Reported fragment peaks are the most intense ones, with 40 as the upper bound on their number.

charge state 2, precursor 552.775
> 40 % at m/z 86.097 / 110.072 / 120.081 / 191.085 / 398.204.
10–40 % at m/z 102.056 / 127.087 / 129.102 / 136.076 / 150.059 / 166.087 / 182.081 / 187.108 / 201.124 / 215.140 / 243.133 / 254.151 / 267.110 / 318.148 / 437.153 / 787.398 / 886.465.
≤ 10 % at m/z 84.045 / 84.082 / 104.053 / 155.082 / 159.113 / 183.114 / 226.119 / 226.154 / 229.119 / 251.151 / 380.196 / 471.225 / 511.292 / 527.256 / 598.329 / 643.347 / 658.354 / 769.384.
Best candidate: M[Oxidation]AVEFLHEL
Estimated confidence: 0.99
Formula: C50H77N11O15S
Calculated monoisotopic mass: 1103.5321 Da
Protein's organism: Homo sapiens
Order not shown by the fragments: M1-A2, H7-L9
Explained peaks:
y3: 398.20
y4: 511.29
y5: 658.35
y6: 787.40
y7: 886.47
b3: 318.15
y2-H2O: 243.13
y3-H2O: 380.20
y6-H2O: 769.38
b2-CH4SO: 155.08
b3-CH4SO: 254.15
b6-CH4SO: 643.35
a2: 191.09
internal VE-CO: 201.12
internal VE: 229.12
internal LH: 251.15
internal HE: 267.11
immonium E-H2O: 84.05
immonium L/I: 86.10
immonium E: 102.06
immonium M: 104.05
immonium H: 110.07
immonium F: 120.08

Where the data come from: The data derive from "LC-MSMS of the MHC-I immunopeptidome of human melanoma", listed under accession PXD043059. The sample analysed here came from Homo sapiens. Recorded for this sample: extract: MHC class I immunoprecipitated peptides. Protease: none. The data come from orbitrap.